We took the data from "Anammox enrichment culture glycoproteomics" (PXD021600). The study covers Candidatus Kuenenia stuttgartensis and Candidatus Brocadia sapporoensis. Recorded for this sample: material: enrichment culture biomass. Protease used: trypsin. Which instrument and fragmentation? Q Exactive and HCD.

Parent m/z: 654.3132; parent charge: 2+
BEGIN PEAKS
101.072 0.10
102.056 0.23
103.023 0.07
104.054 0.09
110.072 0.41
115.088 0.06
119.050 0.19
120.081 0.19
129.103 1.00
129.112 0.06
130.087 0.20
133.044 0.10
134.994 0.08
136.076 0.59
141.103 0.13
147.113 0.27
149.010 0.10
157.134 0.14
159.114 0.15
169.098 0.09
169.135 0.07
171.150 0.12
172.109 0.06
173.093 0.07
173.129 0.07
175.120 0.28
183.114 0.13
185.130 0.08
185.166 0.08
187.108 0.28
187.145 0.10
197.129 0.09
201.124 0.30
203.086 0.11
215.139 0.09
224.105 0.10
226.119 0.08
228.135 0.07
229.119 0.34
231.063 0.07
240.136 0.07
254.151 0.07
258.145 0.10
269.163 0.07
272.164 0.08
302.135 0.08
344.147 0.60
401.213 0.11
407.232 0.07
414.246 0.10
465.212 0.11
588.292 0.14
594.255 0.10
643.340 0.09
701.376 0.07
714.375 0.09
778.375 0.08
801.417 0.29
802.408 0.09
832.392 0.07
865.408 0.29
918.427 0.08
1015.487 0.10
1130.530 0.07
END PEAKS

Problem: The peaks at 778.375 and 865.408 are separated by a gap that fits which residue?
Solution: The residue mass of serine (S) is 87.032, which matches the gap of 87.033.

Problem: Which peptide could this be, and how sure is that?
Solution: IDDVSALEM(+15.99)GNK (almost certain, 99%)

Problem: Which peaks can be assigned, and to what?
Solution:
102.056 → imm. E
104.054 → imm. M
129.103 → y1-H2O
130.087 → y1-NH3
147.113 → y1
201.124 → a2
229.119 → b2
240.136 → internal-VSA-H2O
258.145 → internal-VSA
302.135 → internal-DVS
344.147 → b3
401.213 → y4-CH4SO
465.212 → y4
594.255 → y5
643.340 → y6-CH4SO
714.375 → b7
778.375 → y7
865.408 → y8
1130.530 → y11-CH4SO

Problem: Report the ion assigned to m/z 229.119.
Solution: Peak m/z 229.119 -> b2: the first 2 residues (ID), charge 1+.

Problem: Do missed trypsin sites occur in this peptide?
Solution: No missed sites.

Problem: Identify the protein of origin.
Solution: Flagellar assembly factor FliW (fliW, Q1Q2S4, Kuenenia stuttgartiensis), residues 82 to 93.